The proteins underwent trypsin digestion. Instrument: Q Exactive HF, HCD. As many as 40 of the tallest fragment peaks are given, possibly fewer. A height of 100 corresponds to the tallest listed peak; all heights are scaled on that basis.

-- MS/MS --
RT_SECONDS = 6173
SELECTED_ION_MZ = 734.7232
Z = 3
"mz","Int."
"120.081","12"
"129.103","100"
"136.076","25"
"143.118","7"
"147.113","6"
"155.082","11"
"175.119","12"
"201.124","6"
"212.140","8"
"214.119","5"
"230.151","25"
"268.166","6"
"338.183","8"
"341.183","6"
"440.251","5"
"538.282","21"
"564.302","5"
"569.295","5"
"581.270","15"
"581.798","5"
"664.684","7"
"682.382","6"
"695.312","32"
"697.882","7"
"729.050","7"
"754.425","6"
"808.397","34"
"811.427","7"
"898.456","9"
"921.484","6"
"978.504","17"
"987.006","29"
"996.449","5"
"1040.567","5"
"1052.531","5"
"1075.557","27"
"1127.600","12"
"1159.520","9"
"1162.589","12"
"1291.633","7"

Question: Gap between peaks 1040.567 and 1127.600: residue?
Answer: The match is serine (S): gap 87.033, residue mass 87.032.

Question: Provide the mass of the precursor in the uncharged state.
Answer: 2201.148 Da = 3 × (m/z − 1.00728).

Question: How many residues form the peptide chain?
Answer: It contains 20 residues.

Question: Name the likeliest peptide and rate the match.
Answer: TKPDKVEIESPGILNGGEYR (99%)

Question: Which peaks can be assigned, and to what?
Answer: imm. Y (136.076), int(PG) (155.082), y(1) (175.119), b(2)-18 (212.140), b(2) (230.151), int(PGI) (268.166), y(2) (338.183), int(KPD) (341.183), int(PDKV) (440.251), y(10)^2 (538.282), b(10)^2 (564.302), int(PDKVE) (569.295), y(5) (581.270), y(11)^2 (581.798), int(PDKVEI) (682.382), y(6) (695.312), b(13)^2 (697.882), parent-17^3 (729.050), b(14)^2 (754.425), y(7) (808.397), y(8) (921.484), y(9) (978.504), y(18)^2 (987.006), b(9) (1040.567), y(10) (1075.557), b(10) (1127.600), y(11) (1162.589), y(12) (1291.633)

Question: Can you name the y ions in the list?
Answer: y1, y2, y5, y6, y7, y8, y9, y10, y11, y12 and y18.

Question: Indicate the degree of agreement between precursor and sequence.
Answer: Taking 734.7182 as the calculated m/z, the error equals +6.8 ppm.

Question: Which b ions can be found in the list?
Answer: b2, b9, b10, b13 and b14.

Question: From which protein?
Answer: Farnesoic acid O-methyl transferase domain-containing protein (A0A8R2ALF6), residues 69 to 88; the same sequence is also encoded elsewhere (other genes: 1).